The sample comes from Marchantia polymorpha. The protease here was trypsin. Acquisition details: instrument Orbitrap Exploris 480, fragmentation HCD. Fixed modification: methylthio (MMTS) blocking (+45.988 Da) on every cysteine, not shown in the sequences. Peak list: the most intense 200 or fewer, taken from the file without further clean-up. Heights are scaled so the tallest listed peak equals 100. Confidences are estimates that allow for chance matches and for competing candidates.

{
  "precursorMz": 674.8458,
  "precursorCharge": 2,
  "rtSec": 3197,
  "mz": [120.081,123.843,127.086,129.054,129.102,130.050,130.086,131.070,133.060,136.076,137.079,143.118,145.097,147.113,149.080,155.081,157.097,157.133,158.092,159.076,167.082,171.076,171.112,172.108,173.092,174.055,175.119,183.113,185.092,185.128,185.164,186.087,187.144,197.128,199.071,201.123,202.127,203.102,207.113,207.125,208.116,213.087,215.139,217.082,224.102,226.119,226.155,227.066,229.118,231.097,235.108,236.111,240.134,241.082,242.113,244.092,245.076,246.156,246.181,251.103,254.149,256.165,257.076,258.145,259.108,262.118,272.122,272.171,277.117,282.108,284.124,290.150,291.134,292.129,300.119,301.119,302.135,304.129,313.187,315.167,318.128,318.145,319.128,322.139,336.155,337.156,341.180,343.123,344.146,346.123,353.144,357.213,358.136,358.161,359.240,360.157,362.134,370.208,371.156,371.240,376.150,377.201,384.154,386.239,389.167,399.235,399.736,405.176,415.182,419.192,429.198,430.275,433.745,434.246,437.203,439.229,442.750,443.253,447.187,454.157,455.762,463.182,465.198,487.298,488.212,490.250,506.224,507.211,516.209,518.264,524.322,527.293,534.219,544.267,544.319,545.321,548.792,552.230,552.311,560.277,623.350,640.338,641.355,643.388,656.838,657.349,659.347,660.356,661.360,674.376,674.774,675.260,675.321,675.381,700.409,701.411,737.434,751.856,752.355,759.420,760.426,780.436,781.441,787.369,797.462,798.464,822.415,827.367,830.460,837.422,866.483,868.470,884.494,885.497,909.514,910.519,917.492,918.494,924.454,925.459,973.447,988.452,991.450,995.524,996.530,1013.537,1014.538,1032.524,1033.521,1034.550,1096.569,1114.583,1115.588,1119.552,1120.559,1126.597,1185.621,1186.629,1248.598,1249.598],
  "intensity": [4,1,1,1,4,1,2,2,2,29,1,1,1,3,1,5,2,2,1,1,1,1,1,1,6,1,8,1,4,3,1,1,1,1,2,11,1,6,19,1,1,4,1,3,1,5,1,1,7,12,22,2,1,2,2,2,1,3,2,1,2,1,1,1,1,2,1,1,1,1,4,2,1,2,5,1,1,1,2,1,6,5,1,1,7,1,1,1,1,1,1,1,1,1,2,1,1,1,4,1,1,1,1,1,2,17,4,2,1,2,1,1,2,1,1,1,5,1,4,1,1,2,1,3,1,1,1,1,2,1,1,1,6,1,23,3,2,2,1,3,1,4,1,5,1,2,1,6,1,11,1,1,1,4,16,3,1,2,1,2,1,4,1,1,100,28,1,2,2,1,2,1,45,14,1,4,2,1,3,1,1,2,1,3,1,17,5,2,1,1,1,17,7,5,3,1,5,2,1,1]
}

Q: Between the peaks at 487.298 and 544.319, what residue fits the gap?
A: For a gap of 57.021, the match is glycine (G), with residue mass 57.021.

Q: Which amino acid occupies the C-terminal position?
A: It is arginine (R).

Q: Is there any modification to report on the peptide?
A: The answer is no.

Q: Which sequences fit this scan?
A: YATESPGVGGALAR
Match confidence: 0.99

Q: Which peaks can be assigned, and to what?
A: 127.09 int. PG-CO, 129.10 int. GV-CO, 136.08 imm. Y, 137.08 imm. Y 13C, 145.10 int. AT-CO, 155.08 int. PG, 157.10 int. GV, 157.13 int. AL-CO, 158.09 y1-NH3, 167.08 int. SP-H2O, 173.09 int. AT, 175.12 y1, 185.09 int. SP, 185.13 int. AL, 186.09 int. GGA, 199.07 int. ES-H2O, 203.10 int. TE-CO, 207.11 a2, 208.12 a2 13C, 213.09 int. TE-H2O, 217.08 int. ES, 224.10 int. SPG-H2O, 231.10 int. TE, 235.11 b2, 236.11 b2 13C, 242.11 int. SPG, 246.16 y2, 254.15 int. PGV, 256.17 int. ALA, 284.12 int. ATE-H2O, 300.12 int. TES-H2O, 301.12 int. TES-H2O 13C, 302.14 int. ATE, 313.19 int. GALA, 318.13 int. TES, 318.15 b3-H2O, 319.13 int. TES 13C, 336.16 b3, 337.16 b3 13C, 341.18 int. SPGV, 359.24 y3, 371.16 int. ESPG, 389.17 int. ATES, 399.24 y9++, 399.74 y9++ 13C, 415.18 int. TESP, 430.28 y4, 433.75 y10-H2O++, 434.25 y10-H2O++ 13C, 437.20 a4, 439.23 int. PGVGGA, 442.75 y10++, 443.25 y10++ 13C, 447.19 b4-H2O, 465.20 b4, 487.30 y5, 527.29 y6-NH3, 534.22 b5-H2O, 544.32 y6, 545.32 y6 13C, 548.79 y12-H2O++, 552.23 b5, 643.39 y7, 700.41 y8, 701.41 y8 13C, 780.44 y9-NH3, 781.44 y9-NH3 13C, 797.46 y9, 798.46 y9 13C, 866.48 y10-H2O, 884.49 y10, 885.50 y10 13C, 995.52 y11-H2O, 996.53 y11-H2O 13C, 1013.54 y11, 1014.54 y11 13C, 1096.57 y12-H2O, 1114.58 y12, 1115.59 y12 13C, 1185.62 y13, 1186.63 y13 13C
Probably mixed in: VESDSAVGIDEVK, 2+, precursor 674.34. Ions: 147.11 y1, 229.12 b2, 246.18 y2, 490.25 y4, 660.36 y6, 759.42 y7, 830.46 y8, 917.49 y9, 973.45 b10, 1032.52 y10, 1119.55 y11, 1248.60 y12